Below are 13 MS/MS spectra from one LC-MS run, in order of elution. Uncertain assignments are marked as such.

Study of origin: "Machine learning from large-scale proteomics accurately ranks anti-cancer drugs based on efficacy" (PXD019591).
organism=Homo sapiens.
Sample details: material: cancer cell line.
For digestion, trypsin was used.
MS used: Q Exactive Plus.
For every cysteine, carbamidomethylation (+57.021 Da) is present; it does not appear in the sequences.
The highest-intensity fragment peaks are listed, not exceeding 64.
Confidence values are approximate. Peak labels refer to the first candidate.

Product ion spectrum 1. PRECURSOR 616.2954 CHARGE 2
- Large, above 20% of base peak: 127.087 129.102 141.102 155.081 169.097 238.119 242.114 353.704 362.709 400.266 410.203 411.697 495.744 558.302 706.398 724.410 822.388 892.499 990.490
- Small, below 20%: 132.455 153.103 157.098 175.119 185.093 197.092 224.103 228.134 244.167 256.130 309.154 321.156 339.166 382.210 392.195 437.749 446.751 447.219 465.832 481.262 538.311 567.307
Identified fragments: 127.087 = a2 | 141.102 = int PA-28 | 155.081 = b2 | 157.098 = int PS-28 | 169.097 = int PA | 175.119 = y1 | 185.093 = int PS | 224.103 = b3-18 | 238.119 = int SPA-18 | 242.114 = b3 | 256.130 = int SPA | 321.156 = b4-18 | 339.166 = b4 | 362.709 = y7-98^2+ | 382.210 = a5 | 392.195 = b5-18 | 400.266 = y3 | 410.203 = b5 | 411.697 = y7^2+ | 446.751 = y9-98^2+ | 447.219 = y8^2+ | 495.744 = y9^2+ | 567.307 = precursor-98^2+ | 724.410 = y7-98 | 822.388 = y7 | 892.499 = y9-98
Putative peptide: GPSPAPASS[+79.9663]PKR [moderate, 80%]; or GPSPAPAS[+79.9663]SPKR [very low, 20%]
Too few site-determining ions to place the modification firmly.
Observed mass: 1230.576 Da

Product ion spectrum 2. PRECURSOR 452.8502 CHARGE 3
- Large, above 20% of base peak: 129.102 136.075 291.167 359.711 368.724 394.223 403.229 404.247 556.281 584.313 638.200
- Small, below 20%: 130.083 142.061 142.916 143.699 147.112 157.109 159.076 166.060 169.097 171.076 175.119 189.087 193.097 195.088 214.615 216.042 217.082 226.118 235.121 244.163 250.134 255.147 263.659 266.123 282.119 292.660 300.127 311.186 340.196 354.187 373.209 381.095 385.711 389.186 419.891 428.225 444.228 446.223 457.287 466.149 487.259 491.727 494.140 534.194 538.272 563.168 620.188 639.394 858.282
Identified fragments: 129.102 = y1-18 | 136.075 = imm Y | 147.112 = y1 | 214.615 = y4^2+ | 216.042 = imm Y(ph) | 250.134 = y5^2+ | 266.123 = int GAH | 282.119 = int HSG | 291.167 = y3 | 428.225 = y4 | 466.149 = a3 | 491.727 = y10-18^2+ | 494.140 = b3 | 538.272 = y6-18 | 556.281 = y6 | 563.168 = b4-18 | 620.188 = b5-18 | 638.200 = b5 | 858.282 = b7
Putative peptide: [+42.0106]-AY[+79.9663]HSGYGAHGSK [high, 95%]
Calculated monoisotopic mass: 1355.5296 Da
Observed mass: 1355.529 Da

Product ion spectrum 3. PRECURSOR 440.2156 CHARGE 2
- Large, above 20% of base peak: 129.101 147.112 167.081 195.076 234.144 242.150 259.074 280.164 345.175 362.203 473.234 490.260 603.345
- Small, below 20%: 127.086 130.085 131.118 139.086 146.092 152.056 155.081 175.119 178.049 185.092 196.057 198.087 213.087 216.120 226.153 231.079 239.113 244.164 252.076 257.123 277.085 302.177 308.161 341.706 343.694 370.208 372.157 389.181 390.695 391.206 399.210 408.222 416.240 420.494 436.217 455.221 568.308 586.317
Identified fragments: 129.101 = y1-18 | 130.085 = y1-17 | 147.112 = y1 | 213.087 = b2-64 | 234.144 = y2 | 242.150 = int LQ | 257.123 = int QQ | 259.074 = b2-18 | 277.085 = b2 | 302.177 = y5^2+ | 345.175 = y3-17 | 362.203 = y3 | 370.208 = int LQQ | 372.157 = b3-18 | 389.181 = int M[+15.9949]LQ | 473.234 = y4-17 | 490.260 = y4 | 586.317 = y5-17 | 603.345 = y5
Putative peptide: EM[+15.9949]LQQSK [very high, 99%]
Calculated monoisotopic mass: 878.4168 Da
Observed mass: 878.417 Da

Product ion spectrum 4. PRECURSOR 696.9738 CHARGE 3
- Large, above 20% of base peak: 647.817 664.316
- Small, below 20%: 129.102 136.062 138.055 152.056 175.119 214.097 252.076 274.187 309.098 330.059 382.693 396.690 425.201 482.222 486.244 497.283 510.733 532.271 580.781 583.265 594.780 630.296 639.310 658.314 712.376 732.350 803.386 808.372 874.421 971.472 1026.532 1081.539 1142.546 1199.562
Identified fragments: 175.119 = y1 | 274.187 = y2 | 396.690 = b8-98^2+ | 425.201 = b9-98^2+ | 482.222 = b11-98^2+ | 486.244 = y9^2+ | 510.733 = b12-98^2+ | 532.271 = y4 | 594.780 = b14-98^2+ | 630.296 = b15-98^2+ | 664.316 = precursor-98^3+ | 732.350 = y6 | 803.386 = y7 | 874.421 = y8 | 971.472 = y9 | 1142.546 = y12 | 1199.562 = y13
Putative peptide: TGSRPS[+79.9663]SHGGGGPAAAEEEVR [very low, 30%]; or TGSRPSS[+79.9663]HGGGGPAAAEEEVR [very low, 25%]; or TGS[+79.9663]RPSSHGGGGPAAAEEEVR [very low, 25%]; or T[+79.9663]GSRPSSHGGGGPAAAEEEVR [very low, 15%]
Too few site-determining ions to place the modification firmly.
Observed mass: 2087.900 Da

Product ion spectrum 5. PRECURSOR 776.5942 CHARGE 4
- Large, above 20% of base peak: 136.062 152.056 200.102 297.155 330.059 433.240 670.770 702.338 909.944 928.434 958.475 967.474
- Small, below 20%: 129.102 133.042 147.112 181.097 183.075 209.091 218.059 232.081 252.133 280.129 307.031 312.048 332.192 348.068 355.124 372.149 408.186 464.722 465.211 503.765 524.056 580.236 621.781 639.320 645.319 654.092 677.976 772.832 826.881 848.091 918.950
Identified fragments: 129.102 = y1-18 | 133.042 = imm C(cam) | 147.112 = y1 | 209.091 = b2-18 | 280.129 = b3-18 | 297.155 = int PAQ | 332.192 = y3 | 372.149 = int AQGD | 408.186 = b4-18 | 433.240 = y4 | 464.722 = y9^2+ | 465.211 = b5-18 | 580.236 = b6-18 | 645.319 = y6 | 677.976 = y19^3+ | 702.338 = y7 | 772.832 = y15^2+ | 918.950 = y18-98^2+ | 928.434 = y9 | 967.474 = y19-98^2+
Putative peptide: EPAQGDLGCGSPPHRPPAPSS[+79.9663]PEGPDTGQK [moderate, 75%]; or EPAQGDLGCGSPPHRPPAPS[+79.9663]SPEGPDTGQK [very low, 15%]
Too few site-determining ions to place the modification firmly.
Observed mass: 3102.348 Da

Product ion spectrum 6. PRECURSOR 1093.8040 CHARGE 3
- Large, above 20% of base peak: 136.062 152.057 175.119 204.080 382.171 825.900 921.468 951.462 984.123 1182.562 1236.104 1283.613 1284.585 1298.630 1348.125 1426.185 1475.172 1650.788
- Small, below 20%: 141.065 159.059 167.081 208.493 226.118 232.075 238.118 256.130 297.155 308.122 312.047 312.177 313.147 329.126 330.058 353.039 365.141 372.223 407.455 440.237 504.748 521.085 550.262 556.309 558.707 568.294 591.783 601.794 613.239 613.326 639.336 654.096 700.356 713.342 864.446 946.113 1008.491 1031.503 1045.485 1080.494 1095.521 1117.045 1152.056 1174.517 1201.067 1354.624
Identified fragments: 175.119 = y1 | 204.080 = a2 | 226.118 = int PQ | 232.075 = b2 | 238.118 = int APS-18 | 256.130 = int APS | 297.155 = int PQA | 312.177 = y2 | 329.126 = b3 | 440.237 = y3 | 504.748 = y9^2+ | 568.294 = y4 | 591.783 = y11^2+ | 613.239 = b7-98 | 639.336 = y5 | 713.342 = y14^2+ | 825.900 = y17^2+ | 864.446 = y7 | 921.468 = y8 | 1008.491 = y9 | 1031.503 = y21-98^2+ | 1080.494 = y21^2+ | 1095.521 = y10 | 1152.056 = y24-98^2+ | 1182.562 = y11 | 1201.067 = y24^2+ | 1236.104 = y26-98^2+ | 1283.613 = y12 | 1348.125 = y28-98^2+ | 1354.624 = y13 | 1650.788 = y17
Putative peptide: CAPSAGS[+79.9663]PAAAVGRES[+79.9663]PGAAATSSSGPQAQQHR [high, 90%]; or CAPS[+79.9663]AGSPAAAVGRES[+79.9663]PGAAATSSSGPQAQQHR [very low, 10%]
Too few site-determining ions to place the modification firmly.
Calculated monoisotopic mass: 3278.3925 Da
Observed mass: 3278.390 Da

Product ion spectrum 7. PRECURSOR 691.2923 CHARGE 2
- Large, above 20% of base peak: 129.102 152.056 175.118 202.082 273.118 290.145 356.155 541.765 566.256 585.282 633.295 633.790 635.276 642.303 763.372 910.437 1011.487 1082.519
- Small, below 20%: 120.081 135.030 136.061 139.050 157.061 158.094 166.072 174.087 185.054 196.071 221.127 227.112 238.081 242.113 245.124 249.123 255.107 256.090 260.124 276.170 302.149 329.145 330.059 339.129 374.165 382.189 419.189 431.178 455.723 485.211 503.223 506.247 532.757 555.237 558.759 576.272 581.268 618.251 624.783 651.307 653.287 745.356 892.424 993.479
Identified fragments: 120.081 = imm F | 158.094 = y1-17 | 174.087 = a2 | 175.118 = y1 | 185.054 = b2-17 | 202.082 = b2 | 221.127 = int TF-28 | 242.113 = int SAT-18 | 245.124 = a3 | 249.123 = int TF | 255.107 = b3-18 | 256.090 = b3-17 | 260.124 = int SAT | 273.118 = b3 | 276.170 = int FK | 290.145 = y2 | 356.155 = b4-18 | 374.165 = b4 | 382.189 = y6-98^2+ | 419.189 = y3 | 431.178 = y6^2+ | 455.723 = y7-98^2+ | 503.223 = b5-18 | 506.247 = y8-98^2+ | 541.765 = y9-98^2+ | 555.237 = y8^2+ | 566.256 = y4 | 585.282 = y10-98^2+ | 635.276 = y5-98 | 642.303 = precursor-98^2+ | 763.372 = y6-98 | 910.437 = y7-98 | 1011.487 = y8-98 | 1082.519 = y9-98
Putative peptide: NSATFKS[+79.9663]FEDR [very high, 99%]
Calculated monoisotopic mass: 1380.5711 Da
Observed mass: 1380.570 Da

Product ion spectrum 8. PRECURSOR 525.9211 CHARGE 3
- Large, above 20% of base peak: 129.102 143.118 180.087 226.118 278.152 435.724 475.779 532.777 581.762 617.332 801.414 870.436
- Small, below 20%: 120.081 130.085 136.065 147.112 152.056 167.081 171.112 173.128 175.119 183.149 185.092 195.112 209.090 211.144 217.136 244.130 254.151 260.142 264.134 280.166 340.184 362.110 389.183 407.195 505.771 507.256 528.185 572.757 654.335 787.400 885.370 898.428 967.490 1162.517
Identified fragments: 129.102 = y1-18 | 130.085 = y1-17 | 143.118 = a2 | 147.112 = y1 | 167.081 = int PS-18 | 171.112 = b2 | 183.149 = int PI-28 | 185.092 = int PS | 195.112 = int PP | 211.144 = int PI | 244.130 = int DK | 260.142 = y2-18 | 278.152 = y2 | 340.184 = int PIE | 362.110 = int PPS[+79.9663] | 389.183 = y3-18 | 407.195 = y3 | 435.724 = y8-98^2+ | 532.777 = y10-98^2+ | 572.757 = y10-18^2+ | 581.762 = y10^2+ | 617.332 = y5 | 654.335 = y12-98^2+ | 801.414 = y7 | 870.436 = y8-98 | 967.490 = y9-98 | 1162.517 = y10
Putative peptide: AVDKPPS[+79.9663]PSPIEMK [very high, 98%]
Calculated monoisotopic mass: 1574.7415 Da
Observed mass: 1574.741 Da

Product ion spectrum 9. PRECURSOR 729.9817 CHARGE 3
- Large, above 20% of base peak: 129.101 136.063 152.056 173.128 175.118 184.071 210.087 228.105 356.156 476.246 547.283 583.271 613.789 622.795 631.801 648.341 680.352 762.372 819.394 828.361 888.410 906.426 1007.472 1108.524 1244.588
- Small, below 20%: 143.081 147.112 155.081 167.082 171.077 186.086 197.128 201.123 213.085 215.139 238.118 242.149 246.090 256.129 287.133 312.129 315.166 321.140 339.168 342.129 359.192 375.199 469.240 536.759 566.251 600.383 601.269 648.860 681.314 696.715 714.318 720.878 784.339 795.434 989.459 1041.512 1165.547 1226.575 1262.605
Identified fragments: 155.081 = int PG | 171.077 = b2-98 | 175.118 = y1 | 186.086 = int GQ | 238.118 = int PGT-18 | 242.149 = int QL | 246.090 = int NM | 256.129 = int PGT | 287.133 = y2-17 | 356.156 = b4-98 | 375.199 = y3 | 469.240 = b5-98 | 476.246 = y4 | 547.283 = y5 | 583.271 = y12^2+ | 622.795 = y13-18^2+ | 631.801 = y13^2+ | 714.318 = b7-98 | 762.372 = y7 | 819.394 = y8 | 828.361 = b8-98 | 888.410 = y9-18 | 906.426 = y9 | 989.459 = y10-18 | 1007.472 = y10 | 1108.524 = y11 | 1165.547 = y12 | 1244.588 = y13-18 | 1262.605 = y13
Putative peptide: S[+79.9663]TGQLNMNPGTTSGNTATAER [low, 55%]; or ST[+79.9663]GQLNMNPGTTSGNTATAER [low, 40%]
Too few site-determining ions to place the modification firmly.
Observed mass: 2186.923 Da

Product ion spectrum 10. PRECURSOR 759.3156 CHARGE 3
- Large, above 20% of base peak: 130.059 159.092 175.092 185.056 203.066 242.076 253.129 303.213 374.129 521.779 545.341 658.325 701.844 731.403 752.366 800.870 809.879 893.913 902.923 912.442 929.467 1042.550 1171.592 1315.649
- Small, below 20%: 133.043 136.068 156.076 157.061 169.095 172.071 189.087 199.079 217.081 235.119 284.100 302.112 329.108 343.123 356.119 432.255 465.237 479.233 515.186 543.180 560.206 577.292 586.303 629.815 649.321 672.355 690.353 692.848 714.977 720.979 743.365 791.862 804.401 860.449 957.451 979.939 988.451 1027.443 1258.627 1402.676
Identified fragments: 159.092 = imm W | 172.071 = int GN | 185.056 = b2-18 | 189.087 = int TS | 203.066 = b2 | 217.081 = int DT | 242.076 = b3-18 | 302.112 = int WD | 303.213 = y2 | 356.119 = b4-18 | 374.129 = b4 | 432.255 = y3 | 465.237 = y8-98^2+ | 521.779 = y9-98^2+ | 543.180 = b5-17 | 545.341 = y4 | 560.206 = b5 | 586.303 = y10-98^2+ | 629.815 = y11-98^2+ | 658.325 = y12-98^2+ | 701.844 = y13-98^2+ | 731.403 = y6 | 752.366 = y14-98^2+ | 809.879 = y15-98^2+ | 860.449 = y7 | 902.923 = y16-98^2+ | 929.467 = y8-98 | 988.451 = y18-98^2+ | 1027.443 = y8 | 1042.550 = y9-98 | 1171.592 = y10-98 | 1258.627 = y11-98 | 1315.649 = y12-98 | 1402.676 = y13-98
Putative peptide: DSGNWDTSGSELS[+79.9663]EGELEKR [very high, 99%]
Calculated monoisotopic mass: 2274.9278 Da
Observed mass: 2274.925 Da

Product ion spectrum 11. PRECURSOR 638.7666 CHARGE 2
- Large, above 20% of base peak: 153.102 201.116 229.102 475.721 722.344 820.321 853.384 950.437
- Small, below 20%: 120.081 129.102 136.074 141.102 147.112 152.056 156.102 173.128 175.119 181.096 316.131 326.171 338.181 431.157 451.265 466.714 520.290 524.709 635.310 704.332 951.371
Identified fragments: 136.074 = imm Y | 175.119 = y1 | 316.131 = int PMS | 326.171 = b3 | 338.181 = y2 | 431.157 = int PMSD | 451.265 = y3 | 475.721 = y8-98^2+ | 520.290 = y4-98 | 524.709 = y8^2+ | 635.310 = y5-98 | 722.344 = y6-98 | 820.321 = y6 | 853.384 = y7-98 | 950.437 = y8-98
Putative peptide: DIPMSDS[+79.9663]LYR [very high, 98%]
Calculated monoisotopic mass: 1275.5207 Da
Observed mass: 1275.519 Da

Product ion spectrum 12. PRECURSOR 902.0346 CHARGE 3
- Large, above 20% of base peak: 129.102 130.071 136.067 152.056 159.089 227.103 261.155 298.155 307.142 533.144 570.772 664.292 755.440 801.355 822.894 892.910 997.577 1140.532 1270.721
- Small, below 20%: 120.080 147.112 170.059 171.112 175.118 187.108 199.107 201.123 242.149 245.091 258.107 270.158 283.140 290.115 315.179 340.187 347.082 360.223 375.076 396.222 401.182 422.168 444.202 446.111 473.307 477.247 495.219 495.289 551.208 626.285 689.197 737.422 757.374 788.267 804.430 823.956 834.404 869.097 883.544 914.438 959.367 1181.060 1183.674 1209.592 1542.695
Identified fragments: 129.102 = y1-18 | 147.112 = y1 | 159.089 = imm W | 290.115 = y2-17 | 298.155 = b2-17 | 307.142 = y2 | 315.179 = b2 | 340.187 = int PEI | 401.182 = y6^2+ | 422.168 = y3 | 477.247 = int PEIH | 495.219 = int HLED | 551.208 = y4 | 570.772 = y9^2+ | 626.285 = y10-18^2+ | 664.292 = y5 | 801.355 = y6 | 914.438 = y7 | 1140.532 = y9
Putative peptide: WKGY[+79.9663]TSDDDTWEPEIHLEDCK [low, 40%]; or WKGYTSDDDT[+79.9663]WEPEIHLEDCK [very low, 20%]; or WKGYTS[+79.9663]DDDTWEPEIHLEDCK [very low, 20%]; or WKGYT[+79.9663]SDDDTWEPEIHLEDCK [very low, 10%]
Too few site-determining ions to place the modification firmly.
Observed mass: 2703.082 Da

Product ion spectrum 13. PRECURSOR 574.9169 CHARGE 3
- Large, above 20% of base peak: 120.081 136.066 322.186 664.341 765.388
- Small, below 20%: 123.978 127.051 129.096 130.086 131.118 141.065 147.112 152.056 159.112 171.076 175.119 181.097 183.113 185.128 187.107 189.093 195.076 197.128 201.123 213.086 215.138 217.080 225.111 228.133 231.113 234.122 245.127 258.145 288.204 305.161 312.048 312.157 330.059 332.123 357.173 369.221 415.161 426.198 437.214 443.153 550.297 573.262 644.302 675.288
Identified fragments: 120.081 = imm F | 175.119 = y1 | 217.080 = int SE | 228.133 = int NL | 305.161 = y2-17 | 322.186 = y2 | 357.173 = b3 | 426.198 = b4-98 | 437.214 = y3 | 550.297 = y4 | 573.262 = b5-98 | 644.302 = b6-98 | 664.341 = y5 | 765.388 = y6
Putative peptide: LQDS[+79.9663]FASETNLDFR [high, 85%]; or LQDSFAS[+79.9663]ETNLDFR [very low, 15%]
Too few site-determining ions to place the modification firmly.
Calculated monoisotopic mass: 1721.7298 Da
Observed mass: 1721.729 Da